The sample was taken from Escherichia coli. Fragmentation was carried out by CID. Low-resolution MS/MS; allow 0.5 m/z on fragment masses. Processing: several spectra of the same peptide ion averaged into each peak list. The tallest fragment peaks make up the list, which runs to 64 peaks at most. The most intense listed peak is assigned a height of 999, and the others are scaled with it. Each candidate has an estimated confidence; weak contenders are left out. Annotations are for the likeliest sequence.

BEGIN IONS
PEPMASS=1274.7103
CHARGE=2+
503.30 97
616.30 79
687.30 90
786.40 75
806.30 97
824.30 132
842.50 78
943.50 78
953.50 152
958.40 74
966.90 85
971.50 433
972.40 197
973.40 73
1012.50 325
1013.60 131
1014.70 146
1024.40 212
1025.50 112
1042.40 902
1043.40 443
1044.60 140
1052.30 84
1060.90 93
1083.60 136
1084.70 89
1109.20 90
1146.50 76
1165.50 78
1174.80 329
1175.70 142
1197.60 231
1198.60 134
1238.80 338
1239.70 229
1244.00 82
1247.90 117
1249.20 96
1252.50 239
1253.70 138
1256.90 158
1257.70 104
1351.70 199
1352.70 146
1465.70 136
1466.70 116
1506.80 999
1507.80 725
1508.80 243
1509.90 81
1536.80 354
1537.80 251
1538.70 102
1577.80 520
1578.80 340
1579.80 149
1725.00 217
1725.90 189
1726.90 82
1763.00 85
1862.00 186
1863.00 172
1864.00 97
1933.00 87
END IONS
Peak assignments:
m/z 503.30: y5
m/z 616.30: y6
m/z 786.40: y8
m/z 1012.50: y10
m/z 1083.60: y11
m/z 1197.60: y12
m/z 1506.80: y15
m/z 1577.80: y16
m/z 1725.00: y17
m/z 1146.50: y23^2
m/z 1174.80: y24^2
m/z 824.30: b9
m/z 971.50: b10
m/z 1042.40: b11
m/z 1252.50: b13
m/z 1351.70: b14
m/z 1465.70: b15
m/z 1536.80: b16
m/z 1763.00: b18
m/z 1933.00: b20
m/z 966.90: b20^2
m/z 1165.50: y24-H2O^2
m/z 806.30: b9-H2O
m/z 953.50: b10-H2O
m/z 1024.40: b11-H2O
m/z 943.50: a10
m/z 687.30: b8 or y7
m/z 1862.00: y18 or b19
m/z 972.40: b10 iso1
m/z 1013.60: y10 iso1
m/z 1025.50: b11-H2O iso1
m/z 1043.40: b11 iso1
m/z 1084.70: y11 iso1
m/z 1198.60: y12 iso1
m/z 1253.70: b13 iso1
m/z 1352.70: b14 iso1
m/z 1466.70: b15 iso1
m/z 1507.80: y15 iso1
m/z 1537.80: b16 iso1
m/z 1578.80: y16 iso1
m/z 1725.90: y17 iso1
Sequence: SIGGLGTTHFAPIVNAPEVAILGVSK
Confidence: 99%
Mods: none
Molecular formula: C116H190N30O34
Cleavages seen: 12 of 25
Protein's organism: Escherichia coli